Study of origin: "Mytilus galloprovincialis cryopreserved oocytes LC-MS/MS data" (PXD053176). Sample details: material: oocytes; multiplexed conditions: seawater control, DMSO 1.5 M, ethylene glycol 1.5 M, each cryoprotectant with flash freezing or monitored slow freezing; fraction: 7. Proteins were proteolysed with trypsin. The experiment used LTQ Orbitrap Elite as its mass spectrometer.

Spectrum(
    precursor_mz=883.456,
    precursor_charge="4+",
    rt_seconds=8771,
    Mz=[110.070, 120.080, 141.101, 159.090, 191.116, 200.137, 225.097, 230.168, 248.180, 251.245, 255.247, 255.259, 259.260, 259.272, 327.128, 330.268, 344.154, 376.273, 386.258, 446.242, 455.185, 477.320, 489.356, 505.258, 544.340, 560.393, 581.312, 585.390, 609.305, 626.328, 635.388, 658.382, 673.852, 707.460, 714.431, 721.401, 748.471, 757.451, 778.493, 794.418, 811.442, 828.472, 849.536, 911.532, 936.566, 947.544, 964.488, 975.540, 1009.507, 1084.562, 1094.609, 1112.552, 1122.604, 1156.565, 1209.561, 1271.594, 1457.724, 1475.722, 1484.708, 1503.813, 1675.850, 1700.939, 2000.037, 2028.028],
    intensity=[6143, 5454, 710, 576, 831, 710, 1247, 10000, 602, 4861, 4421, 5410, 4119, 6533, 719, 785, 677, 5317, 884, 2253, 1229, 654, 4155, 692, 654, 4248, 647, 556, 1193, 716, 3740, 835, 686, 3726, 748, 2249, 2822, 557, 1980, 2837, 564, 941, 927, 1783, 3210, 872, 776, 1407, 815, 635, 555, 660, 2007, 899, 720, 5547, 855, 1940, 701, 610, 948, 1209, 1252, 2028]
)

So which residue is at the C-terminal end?
Lysine [K].

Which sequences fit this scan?
NLK(tmt)ENFFHSEISPTFFVESHYIGTTK(tmt) - 99%

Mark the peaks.
| m/z | ion |
|---|---|
| 110.070 | H immonium |
| 120.080 | F immonium |
| 200.137 | a2 |
| 230.168 | whole tag |
| 376.273 | y1 |
| 477.320 | y2 |
| 585.390 | b3 |
| 635.388 | y4 |
| 673.852 | b9++ |
| 714.431 | b4 |
| 748.471 | y5 |
| 811.442 | b5-NH3 |
| 828.472 | b5 |
| 911.532 | y6 |
| 947.544 | a6 |
| 975.540 | b6 |
| 1094.609 | a7 |
| 1122.604 | b7 |
| 1457.724 | b10-H2O |
| 1675.850 | b12 |

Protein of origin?
Vitellogenin (MGAL_10B083961, A0A8B6F3S5), residues 1012 to 1037.

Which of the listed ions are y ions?
y1, y2, y4, y5 and y6.

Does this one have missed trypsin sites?
Missed cleavages: 1; C-terminal to K3.